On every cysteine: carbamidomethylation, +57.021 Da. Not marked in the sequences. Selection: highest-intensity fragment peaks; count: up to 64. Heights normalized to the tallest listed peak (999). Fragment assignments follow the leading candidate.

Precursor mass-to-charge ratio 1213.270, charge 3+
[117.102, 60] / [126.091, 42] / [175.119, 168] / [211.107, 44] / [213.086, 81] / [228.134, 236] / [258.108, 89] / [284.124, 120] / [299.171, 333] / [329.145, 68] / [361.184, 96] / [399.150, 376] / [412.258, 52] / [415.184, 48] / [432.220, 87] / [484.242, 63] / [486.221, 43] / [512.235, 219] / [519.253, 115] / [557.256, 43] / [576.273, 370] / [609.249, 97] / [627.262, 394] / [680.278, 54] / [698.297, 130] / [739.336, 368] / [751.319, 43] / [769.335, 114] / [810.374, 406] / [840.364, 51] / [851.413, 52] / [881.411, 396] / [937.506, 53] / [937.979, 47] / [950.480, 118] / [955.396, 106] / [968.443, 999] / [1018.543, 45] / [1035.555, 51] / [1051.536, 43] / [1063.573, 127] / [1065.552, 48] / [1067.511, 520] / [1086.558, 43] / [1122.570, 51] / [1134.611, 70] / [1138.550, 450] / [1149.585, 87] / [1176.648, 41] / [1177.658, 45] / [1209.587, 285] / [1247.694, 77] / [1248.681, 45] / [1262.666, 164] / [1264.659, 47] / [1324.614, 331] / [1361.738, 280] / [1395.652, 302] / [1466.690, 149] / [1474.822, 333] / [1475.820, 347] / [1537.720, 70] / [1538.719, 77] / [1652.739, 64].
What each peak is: 175.119 y1 +R, 361.184 y3 +GE, 432.220 y4 +A, 519.253 y5 +S, 576.273 y6 +G, 739.336 y7 +Y, 810.374 y8 +A, 881.411 y9 +A, 968.443 y10 +S, 1067.511 y11 +V, 1138.550 y12 +A, 1209.587 y13 +A, 1324.614 y14 +D, 1395.652 y15 +A, 1466.690 y16 +A, 1537.720 y17 +A, 1652.739 y18 +D, 228.134 b2 +VQ, 299.171 b3 +A, 412.258 b4 +L, 1018.543 b10, 1149.585 b11 +M, 1262.666 b12 +L, 1361.738 b13 +V, 1474.822 b14 +L, 1086.558 b21 2+, 211.107 b2-NH3, 213.086 int PD, 258.108 int DAA, 284.124 int PDA, 329.145 int DAAA, 399.150 int PDAD, 415.184 int DADL, 512.235 int PDADL, 627.262 int PDADLD, 126.091 K(ac)-NH3 immonium, 1475.820 b14 13C, 1538.719 y17 13C
Best hit: VQALGGAK(+42.01)NHMLVLPDADLDAAADAAVSAAYGSAGER [0.99]
Share of listed intensity explained: 83%
Backbone bonds with an ion: 25 of 36
Organism: Streptomyces coelicolor
Measured neutral mass: 3636.788 Da
Order not fixed by the main ion series: V1-Q2, G5-H10, P15-L19, G35-E36

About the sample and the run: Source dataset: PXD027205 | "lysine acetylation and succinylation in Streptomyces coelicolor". Source species: Streptomyces coelicolor. The study maps lysine acetylation and succinylation in Streptomyces coelicolor and tests how deleting the sirtuin-type deacylases CobB1 and CobB2 changes them. Wild type was profiled for the acetylome, and wild type, ∆SccobB1 and ∆SccobB2 were quantified in three biological replicates after antibody enrichment of acetylated or succinylated peptides. Experimental condition: strain: M145; material: mycelium cells; medium: TSB with 50 mM glucose; time: log phase, 2 days. The peptides result from digestion with trypsin. Spectra from Q Exactive HF-X, fragmentation method HCD.